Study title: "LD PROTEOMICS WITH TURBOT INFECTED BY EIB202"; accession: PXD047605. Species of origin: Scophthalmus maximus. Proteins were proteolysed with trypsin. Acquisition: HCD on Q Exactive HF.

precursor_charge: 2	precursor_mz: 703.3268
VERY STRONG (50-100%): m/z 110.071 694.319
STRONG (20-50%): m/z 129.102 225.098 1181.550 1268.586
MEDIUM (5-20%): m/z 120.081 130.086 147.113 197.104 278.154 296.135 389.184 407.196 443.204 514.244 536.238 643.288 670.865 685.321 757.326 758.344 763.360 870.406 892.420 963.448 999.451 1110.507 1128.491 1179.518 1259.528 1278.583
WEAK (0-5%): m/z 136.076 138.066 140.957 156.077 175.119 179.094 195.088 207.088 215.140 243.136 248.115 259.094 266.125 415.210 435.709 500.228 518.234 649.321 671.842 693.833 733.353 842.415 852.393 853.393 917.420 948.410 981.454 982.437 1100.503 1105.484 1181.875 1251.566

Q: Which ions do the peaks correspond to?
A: immonium H (110.071) | immonium F (120.081) | y1-H2O (129.102) | y1-NH3 (130.086) | y1 (147.113) | a2 (197.104) | b2-H2O (207.088) | IE-CO internal (215.140) | b2 (225.098) | IE internal (243.136) | EE internal (259.094) | y2 (278.154) | b3 (296.135) | y3-H2O (389.184) | y3 (407.196) | a4 (415.210) | b8^2 (435.709) | b4 (443.204) | b9^2 (500.228) | b5 (514.244) | y4-H2O (518.234) | y4 (536.238) | b6 (643.288) | y5 (649.321) | p-H2O^2 (694.319) | b7 (757.326) | y6 (763.360) | a8 (842.415) | b8-H2O (852.393) | b8-NH3 (853.393) | b8 (870.406) | y7 (892.420) | y8 (963.448) | b9-H2O (981.454) | b9-NH3 (982.437) | b9 (999.451) | a10 (1100.503) | y9 (1110.507) | b10 (1128.491) | y10 (1181.550) | y11-NH3 (1251.566) | b11 (1259.528) | y11 (1268.586)

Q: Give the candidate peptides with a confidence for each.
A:
#1 HSAFAENIEEMK - confident